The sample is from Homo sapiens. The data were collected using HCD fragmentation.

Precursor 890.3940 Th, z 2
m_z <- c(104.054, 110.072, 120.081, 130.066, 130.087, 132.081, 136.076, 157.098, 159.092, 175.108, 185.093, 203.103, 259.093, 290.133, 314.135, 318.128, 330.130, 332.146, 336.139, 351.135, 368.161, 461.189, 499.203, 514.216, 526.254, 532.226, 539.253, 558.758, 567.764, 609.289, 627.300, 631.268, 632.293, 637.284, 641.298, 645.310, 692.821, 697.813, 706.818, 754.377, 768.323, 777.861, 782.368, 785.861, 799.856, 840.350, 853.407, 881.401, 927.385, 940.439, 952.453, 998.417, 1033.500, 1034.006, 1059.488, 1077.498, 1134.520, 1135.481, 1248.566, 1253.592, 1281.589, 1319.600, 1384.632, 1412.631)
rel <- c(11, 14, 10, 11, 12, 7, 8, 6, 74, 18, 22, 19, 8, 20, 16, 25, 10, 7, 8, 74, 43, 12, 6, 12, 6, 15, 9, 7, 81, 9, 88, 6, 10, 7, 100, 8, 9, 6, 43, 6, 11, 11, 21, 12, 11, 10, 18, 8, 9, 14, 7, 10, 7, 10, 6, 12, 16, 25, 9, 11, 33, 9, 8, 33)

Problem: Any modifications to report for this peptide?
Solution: No.

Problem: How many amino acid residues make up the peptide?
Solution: It has 15 residues.

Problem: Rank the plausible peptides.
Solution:
1. TTEEALHASHGFMWY - very strong, 99%

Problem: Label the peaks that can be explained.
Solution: b12++ = 641.298 | b6-H2O = 627.300 | b11++ = 567.764 | Imm-W = 159.092 | b13++ = 706.818 | y2 = 368.161 | b13 = 1412.631 | b12 = 1281.589 | y9 = 1135.481 | int(MW) = 318.128 | b2-H2O = 185.093 | b7 = 782.368 | int(MW-CO) = 290.133 | b2 = 203.103 | b8 = 853.407 | a2 = 175.108 | b3-H2O = 314.135 | b11 = 1134.520 | b5 = 532.226 | b9 = 940.439 | Imm-H = 110.072 | b10 = 1077.498 | b4 = 461.189 | b5-H2O = 514.216 | Imm-M = 104.054 | b14++ = 799.856 | a12 = 1253.592 | y8 = 998.417 | Imm-F = 120.081 | int(EEA) = 330.130 | y6 = 840.350 | b12-H2O++ = 632.293 | y7 = 927.385 | b10++ = 539.253 | y11 = 1319.600 | y10 = 1248.566 | b6 = 645.310 | a13 = 1384.632 | int(GFM) = 336.139 | Imm-Y = 136.076 | int(EE) = 259.093 | b3 = 332.146 | b11-H2O++ = 558.758 | a7 = 754.377 | b10-H2O = 1059.488 | y3 = 499.203 | b13-H2O++ = 697.813

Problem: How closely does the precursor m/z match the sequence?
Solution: With a calculated m/z of 890.3934, the error comes to +0.7 ppm.